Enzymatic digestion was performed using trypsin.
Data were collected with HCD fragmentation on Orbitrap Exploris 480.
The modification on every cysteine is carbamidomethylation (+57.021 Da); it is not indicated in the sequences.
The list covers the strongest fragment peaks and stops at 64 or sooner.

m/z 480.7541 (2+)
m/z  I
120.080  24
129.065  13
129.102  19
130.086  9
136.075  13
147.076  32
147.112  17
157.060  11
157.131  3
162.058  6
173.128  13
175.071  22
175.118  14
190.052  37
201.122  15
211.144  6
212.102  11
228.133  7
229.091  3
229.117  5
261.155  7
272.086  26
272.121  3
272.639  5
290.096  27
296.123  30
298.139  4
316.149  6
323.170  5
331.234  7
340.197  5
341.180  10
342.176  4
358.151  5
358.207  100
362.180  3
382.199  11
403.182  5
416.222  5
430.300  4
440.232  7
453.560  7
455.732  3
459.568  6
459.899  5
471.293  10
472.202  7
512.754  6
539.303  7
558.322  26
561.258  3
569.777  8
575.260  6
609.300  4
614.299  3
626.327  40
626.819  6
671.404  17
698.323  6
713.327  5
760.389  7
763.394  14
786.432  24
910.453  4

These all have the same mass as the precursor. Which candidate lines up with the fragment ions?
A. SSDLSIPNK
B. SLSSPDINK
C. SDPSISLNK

Choose A, SSDLSIPNK.

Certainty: confident, 99%
Peak labels:
129.102: y1-H2O+
130.086: y1-NH3+
147.076: a2+
147.112: y1+
157.060: b2-H2O+
173.128: int(LS-CO)
175.071: b2+
201.122: int(LS)
211.144: int(IP)
212.102: int(PN)
229.117: int(DL)
261.155: y2+
272.086: b3-H2O+
290.096: b3+
298.139: int(SDL-H2O)
316.149: int(SDL)
340.197: y3-H2O+
341.180: y3-NH3+
358.207: y3+
403.182: b4+
471.293: y4+
472.202: b5-H2O+
558.322: y5+
671.404: y6+
786.432: y7+